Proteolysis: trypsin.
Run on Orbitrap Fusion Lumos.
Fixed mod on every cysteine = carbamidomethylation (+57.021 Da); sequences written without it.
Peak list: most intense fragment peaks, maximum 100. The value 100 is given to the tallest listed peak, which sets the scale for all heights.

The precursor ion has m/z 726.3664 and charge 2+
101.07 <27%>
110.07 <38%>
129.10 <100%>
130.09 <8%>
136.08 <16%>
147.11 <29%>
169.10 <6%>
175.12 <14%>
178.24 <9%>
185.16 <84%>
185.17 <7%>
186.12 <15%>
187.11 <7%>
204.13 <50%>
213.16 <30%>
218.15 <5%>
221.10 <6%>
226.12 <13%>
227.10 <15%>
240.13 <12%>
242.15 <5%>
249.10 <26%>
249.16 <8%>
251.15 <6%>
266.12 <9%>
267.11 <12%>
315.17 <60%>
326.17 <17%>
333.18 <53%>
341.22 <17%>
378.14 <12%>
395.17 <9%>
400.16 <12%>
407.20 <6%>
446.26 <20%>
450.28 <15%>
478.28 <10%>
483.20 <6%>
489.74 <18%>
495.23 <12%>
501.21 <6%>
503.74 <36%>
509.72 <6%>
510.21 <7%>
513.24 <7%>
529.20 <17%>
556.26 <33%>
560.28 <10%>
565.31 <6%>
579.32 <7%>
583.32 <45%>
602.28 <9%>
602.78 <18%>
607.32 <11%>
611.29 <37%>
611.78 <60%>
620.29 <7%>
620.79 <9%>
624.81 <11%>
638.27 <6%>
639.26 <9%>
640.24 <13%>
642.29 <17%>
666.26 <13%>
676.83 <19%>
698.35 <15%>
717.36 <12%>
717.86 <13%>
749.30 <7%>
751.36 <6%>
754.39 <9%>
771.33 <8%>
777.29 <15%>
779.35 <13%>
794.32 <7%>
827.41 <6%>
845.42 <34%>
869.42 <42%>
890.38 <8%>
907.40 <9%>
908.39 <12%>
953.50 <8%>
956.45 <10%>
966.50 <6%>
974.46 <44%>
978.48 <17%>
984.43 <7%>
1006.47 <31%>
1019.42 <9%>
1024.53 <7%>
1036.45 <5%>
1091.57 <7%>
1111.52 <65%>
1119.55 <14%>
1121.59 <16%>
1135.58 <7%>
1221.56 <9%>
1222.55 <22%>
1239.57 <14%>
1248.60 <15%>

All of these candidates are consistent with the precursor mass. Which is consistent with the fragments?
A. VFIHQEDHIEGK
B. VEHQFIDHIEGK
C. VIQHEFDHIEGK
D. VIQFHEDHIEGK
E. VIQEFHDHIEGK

Answer: C (VIQHEFDHIEGK).

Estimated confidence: 99%
Marked peaks:
- 147.11: y1
- 204.13: y2
- 333.18: y3
- 446.26: y4
- 583.32: y5
- 698.35: y6
- 845.42: y7
- 974.46: y8
- 1111.52: y9
- 556.26: y9^2
- 1239.57: y10
- 620.29: y10^2
- 676.83: y11^2
- 213.16: b2
- 341.22: b3
- 478.28: b4
- 607.32: b5
- 754.39: b6
- 869.42: b7
- 1006.47: b8
- 503.74: b8^2
- 1119.55: b9
- 560.28: b9^2
- 1248.60: b10
- 624.81: b10^2
- 129.10: y1-18
- 130.09: y1-17
- 186.12: y2-18
- 187.11: y2-17
- 315.17: y3-18
- 565.31: y5-18
- 827.41: y7-18
- 956.45: y8-18
- 1221.56: y10-18
- 1222.55: y10-17
- 611.29: y10-18^2
- 611.78: y10-17^2
- 495.23: b8-17^2
- 185.16: a2
- 450.28: a4
- 579.32: a5
- 978.48: a8
- 1091.57: a9
- 717.36: precursor-18^2
- 717.86: precursor-17^2
- 242.15: internal-IQ
- 249.10: internal-HE-18
- 251.15: internal-HI
- 266.12: internal-QH
- 267.11: internal-HE
- 395.17: internal-QHE
- 400.16: internal-FDH
- 513.24: internal-FDHI
- 529.20: internal-HEFD
- 101.07: immonium Q
- 110.07: immonium H
- 620.79: y10^2 isotope